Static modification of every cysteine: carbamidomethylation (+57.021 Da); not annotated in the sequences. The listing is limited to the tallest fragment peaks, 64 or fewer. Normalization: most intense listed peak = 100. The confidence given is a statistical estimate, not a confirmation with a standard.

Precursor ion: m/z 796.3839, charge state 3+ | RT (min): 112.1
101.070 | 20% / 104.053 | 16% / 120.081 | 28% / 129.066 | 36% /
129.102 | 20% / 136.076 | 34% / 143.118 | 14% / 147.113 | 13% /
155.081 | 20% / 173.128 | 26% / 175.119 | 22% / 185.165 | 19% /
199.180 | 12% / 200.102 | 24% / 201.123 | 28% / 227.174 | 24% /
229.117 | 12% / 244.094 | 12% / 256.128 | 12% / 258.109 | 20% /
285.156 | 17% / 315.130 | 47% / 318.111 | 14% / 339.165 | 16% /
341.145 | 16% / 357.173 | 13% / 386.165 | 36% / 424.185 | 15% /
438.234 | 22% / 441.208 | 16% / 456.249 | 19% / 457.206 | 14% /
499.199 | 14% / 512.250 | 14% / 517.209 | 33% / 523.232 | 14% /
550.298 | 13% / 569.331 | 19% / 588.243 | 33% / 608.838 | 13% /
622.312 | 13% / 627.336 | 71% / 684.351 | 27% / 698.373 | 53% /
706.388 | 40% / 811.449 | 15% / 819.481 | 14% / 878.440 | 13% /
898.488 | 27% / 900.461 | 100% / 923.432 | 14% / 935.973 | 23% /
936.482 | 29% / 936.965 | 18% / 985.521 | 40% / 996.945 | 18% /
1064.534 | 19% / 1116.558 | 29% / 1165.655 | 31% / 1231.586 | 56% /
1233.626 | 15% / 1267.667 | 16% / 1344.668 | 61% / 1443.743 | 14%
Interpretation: GAADAMAPGTTVIDMSSIAPHFAR (confidence 99%)
Molecular formula: C102H163N29O33S2 | Mass error: -4.6 ppm | Intensity explained: 62% | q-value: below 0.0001 | Observed mass: 2386.130 Da | Stretches of unproven order: G1-A2, P8-T11, P20-A23
Assigned peaks:
mz,ion
175.119,y1
627.336,y5
698.373,y6
811.449,y7
898.488,y8
985.521,y9
1116.558,y10
1231.586,y11
1344.668,y12
1443.743,y13
900.461,y17^2
935.973,y18^2
129.066,b2
200.102,b3
315.130,b4
386.165,b5
517.209,b6
588.243,b7
499.199,b6-H2O
101.070,a2
155.081,internal-PG
173.128,internal-TV-CO
201.123,internal-TV
229.117,internal-ID
256.128,internal-PGT
258.109,internal-AAD
318.111,internal-DAM
569.331,internal-PGTTVI
104.053,imm(M)
120.081,imm(F)
936.482,y18^2 M+1

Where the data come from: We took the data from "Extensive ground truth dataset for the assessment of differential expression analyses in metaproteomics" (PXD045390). Proteins were proteolysed with trypsin. Instrument and fragmentation method: Orbitrap Exploris 480, HCD.